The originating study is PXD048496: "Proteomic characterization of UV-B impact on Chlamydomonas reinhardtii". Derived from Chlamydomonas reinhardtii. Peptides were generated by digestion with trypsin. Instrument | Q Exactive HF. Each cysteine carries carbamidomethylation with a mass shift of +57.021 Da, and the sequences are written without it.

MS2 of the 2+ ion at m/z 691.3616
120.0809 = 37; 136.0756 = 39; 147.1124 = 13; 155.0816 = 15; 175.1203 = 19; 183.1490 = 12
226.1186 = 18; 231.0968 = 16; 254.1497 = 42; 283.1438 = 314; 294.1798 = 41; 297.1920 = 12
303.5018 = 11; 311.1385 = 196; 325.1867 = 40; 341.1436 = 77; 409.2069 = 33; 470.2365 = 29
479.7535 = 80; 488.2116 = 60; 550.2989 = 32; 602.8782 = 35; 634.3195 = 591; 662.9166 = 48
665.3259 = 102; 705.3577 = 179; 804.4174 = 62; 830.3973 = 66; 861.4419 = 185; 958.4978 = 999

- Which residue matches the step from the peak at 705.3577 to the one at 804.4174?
  The gap equals 99.0597 and corresponds to valine (V), which has a residue mass of 99.0684.

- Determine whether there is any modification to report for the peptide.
  No modifications to list.

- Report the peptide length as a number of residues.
  12 amino acid residues.

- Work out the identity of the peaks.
  y1 147.1124, y2 294.1798, y3 409.2069, y5 634.3195, y6 705.3577, y7 804.4174, y8 861.4419, y9 958.4978, y9++ 479.7535, b2 311.1385, a2 283.1438, internal-PG 155.0816, internal-PQ 226.1186, internal-PGV 254.1497, internal-PGVA 325.1867, internal-PQD 341.1436, internal-PQDF 488.2116, internal-PGVAPQ 550.2989, immonium F 120.0809, immonium Y 136.0756

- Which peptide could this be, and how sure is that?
  FYLPGVAPQDFK, 99%

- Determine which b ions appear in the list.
  b2.